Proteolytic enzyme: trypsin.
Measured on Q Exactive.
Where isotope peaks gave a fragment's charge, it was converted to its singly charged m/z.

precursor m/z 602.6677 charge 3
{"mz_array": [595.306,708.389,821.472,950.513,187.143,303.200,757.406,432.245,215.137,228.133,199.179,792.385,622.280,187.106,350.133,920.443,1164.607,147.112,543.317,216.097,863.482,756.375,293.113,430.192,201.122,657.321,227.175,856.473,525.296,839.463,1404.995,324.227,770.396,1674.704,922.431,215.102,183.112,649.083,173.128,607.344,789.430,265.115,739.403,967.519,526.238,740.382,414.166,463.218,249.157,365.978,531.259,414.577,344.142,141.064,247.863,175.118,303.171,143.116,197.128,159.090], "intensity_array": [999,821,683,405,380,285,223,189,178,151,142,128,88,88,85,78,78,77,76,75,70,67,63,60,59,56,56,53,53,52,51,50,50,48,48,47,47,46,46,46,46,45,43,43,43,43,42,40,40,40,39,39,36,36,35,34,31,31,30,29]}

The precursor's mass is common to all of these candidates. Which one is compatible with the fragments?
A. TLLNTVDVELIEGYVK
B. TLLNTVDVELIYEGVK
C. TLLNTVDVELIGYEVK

Option B.

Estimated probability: 0.99
Assignments:
147.112  y1
173.128  internal TV-CO
183.112  internal TV-H2O
187.106  internal VD-CO
187.143  a2
197.128  b2-H2O
199.179  internal LL-CO
201.122  internal TV
215.102  internal VD
215.137  b2
216.097  internal NT
227.175  internal LL
228.133  internal LN
265.115  internal YE-CO
293.113  internal YE
303.200  y3
344.142  internal DVE
350.133  internal YEG
430.192  internal NTVD
432.245  y4
463.218  internal IYEG
525.296  y9 2+
543.317  b5
595.306  y5
708.389  y6
739.403  b7-H2O
740.382  b7-NH3
757.406  b7
821.472  y7
856.473  b8
950.513  y8
1164.607  y10